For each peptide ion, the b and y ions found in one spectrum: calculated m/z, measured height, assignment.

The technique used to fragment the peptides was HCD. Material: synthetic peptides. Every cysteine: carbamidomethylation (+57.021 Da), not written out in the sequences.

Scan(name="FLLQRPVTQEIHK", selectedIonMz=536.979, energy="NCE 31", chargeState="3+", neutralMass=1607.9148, mzs=np.array([147.113, 261.160, 284.172, 397.256, 526.298, 554.317, 618.346, 674.888, 731.430, 951.526]), intensities=np.array([84, 172, 123, 33, 23, 84, 203, 999, 240, 29]), label=["y1+", "b2+", "y2+", "y3+", "y4+", "y9++", "y10++", "y11++", "y12++", "y8+"])

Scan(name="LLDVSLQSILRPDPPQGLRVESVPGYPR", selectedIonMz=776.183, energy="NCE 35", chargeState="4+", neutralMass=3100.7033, mzs=np.array([175.119, 227.175, 272.172, 295.158, 342.202, 435.235, 441.271, 492.257, 528.303, 551.302, 580.315, 589.309, 636.857, 641.387, 665.367, 674.029, 688.378, 711.724, 729.397, 749.418, 775.410, 777.923, 778.429, 821.115, 826.449, 858.810, 887.821, 904.452, 915.510, 920.843, 932.489, 959.186, 996.880, 1003.521, 1159.622]), intensities=np.array([15, 165, 16, 1, 229, 3, 10, 2, 11, 3, 2, 22, 2, 2, 3, 10, 3, 11, 2, 9, 14, 6, 44, 64, 999, 48, 174, 6, 5, 62, 13, 218, 33, 7, 5]), label=["y1+", "b2+", "y2+", "y5++", "b3+", "y3+", "b4+", "y4+", "b5+", "y15+++", "y10++", "y5+", "y11++", "b6+", "y12++", "y18+++", "y6+", "y19+++", "y13++", "y20+++", "y7+", "y14++", "y21+++", "y22+++", "y15++", "y23+++", "y24+++", "y8+", "b17++", "y25+++", "y17++", "y26+++", "y27+++", "y9+", "y10+"])

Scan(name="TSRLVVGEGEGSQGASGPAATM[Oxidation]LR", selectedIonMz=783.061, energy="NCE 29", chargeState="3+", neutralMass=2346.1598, mzs=np.array([175.119, 288.203, 345.188, 388.210, 416.721, 435.238, 458.272, 514.772, 536.286, 557.341, 588.296, 607.323, 656.409, 678.360, 679.339, 713.430, 758.374, 775.413, 832.435, 842.473, 899.495, 919.467, 990.504, 1028.537, 1047.525, 1085.559, 1172.591, 1175.584, 1300.649, 1572.761]), intensities=np.array([240, 60, 76, 578, 117, 86, 74, 75, 412, 369, 142, 274, 791, 286, 374, 117, 106, 840, 676, 434, 184, 999, 243, 300, 574, 214, 231, 124, 119, 136]), label=["y1+", "y2+", "b3+", "y7++", "y8++", "y3+", "b4+", "b10++", "y4+", "b5+", "y12++", "y5+", "b6+", "y6+", "b14++", "b7+", "b16++", "y7+", "y8+", "b8+", "b9+", "y9+", "y10+", "b10+", "y11+", "b11+", "b12+", "y12+", "b13+", "b17+"])

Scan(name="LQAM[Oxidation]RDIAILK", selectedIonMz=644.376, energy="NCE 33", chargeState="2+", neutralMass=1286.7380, mzs=np.array([147.113, 242.150, 260.197, 313.187, 366.179, 373.281, 422.721, 444.318, 458.239, 460.222, 514.781, 557.402, 587.834, 616.324, 731.350, 844.435, 915.472, 1028.556, 1046.603, 1141.640]), intensities=np.array([999, 209, 970, 75, 60, 173, 129, 92, 295, 54, 70, 133, 73, 108, 185, 167, 674, 657, 72, 265]), label=["y1+", "b2+", "y2+", "b3+", "b6++", "y3+", "b7++", "y4+", "b8++", "b4+", "b9++", "y5+", "y10++", "b5+", "b6+", "b7+", "b8+", "b9+", "y9+", "b10+"])

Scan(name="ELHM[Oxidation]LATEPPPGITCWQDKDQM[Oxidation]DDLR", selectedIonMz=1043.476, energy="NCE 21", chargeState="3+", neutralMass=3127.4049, mzs=np.array([175.119, 288.203, 380.193, 527.228, 640.312, 701.855, 711.349, 812.397, 941.440, 948.914, 997.441, 1094.494, 1159.015, 1209.539, 1245.057, 1301.599, 1421.112]), intensities=np.array([78, 240, 117, 129, 163, 56, 186, 57, 439, 61, 52, 999, 103, 122, 135, 71, 67]), label=["y1+", "y2+", "b3+", "b4+", "b5+", "b13++", "b6+", "b7+", "b8+", "y15++", "y16++", "y18++", "y19++", "y20++", "y21++", "y22++", "b24++"])